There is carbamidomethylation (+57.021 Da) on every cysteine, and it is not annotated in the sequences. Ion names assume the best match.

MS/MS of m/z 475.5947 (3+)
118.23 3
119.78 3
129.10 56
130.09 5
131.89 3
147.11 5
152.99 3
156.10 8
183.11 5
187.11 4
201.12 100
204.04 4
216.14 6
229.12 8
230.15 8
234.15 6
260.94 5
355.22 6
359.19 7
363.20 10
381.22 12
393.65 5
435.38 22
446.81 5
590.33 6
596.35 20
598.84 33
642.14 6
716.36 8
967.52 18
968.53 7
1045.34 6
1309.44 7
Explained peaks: 129.10 [y1-18] | 130.09 [y1-17] | 147.11 [y1] | 201.12 [a2] | 216.14 [y2-18] | 229.12 [b2] | 230.15 [internal TK] | 234.15 [y2] | 355.22 [y6^2] | 359.19 [internal TKE] | 363.20 [y3-18] | 381.22 [y3] | 590.33 [y10-17^2] | 596.35 [y5] | 598.84 [y10^2] | 716.36 [b6] | 967.52 [y8]
Interpretation: DITKEEISKFSK 0.99
Modified residues: none
Precursor error: +4.5 ppm
Source protein: ELMO domain-containing protein 1 (ELMOD1, Q8N336)
Species: Homo sapiens
Precursor neutral mass: 1423.762 Da

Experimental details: Species of origin: Homo sapiens. The protease used was trypsin. The spectra were recorded with HCD fragmentation.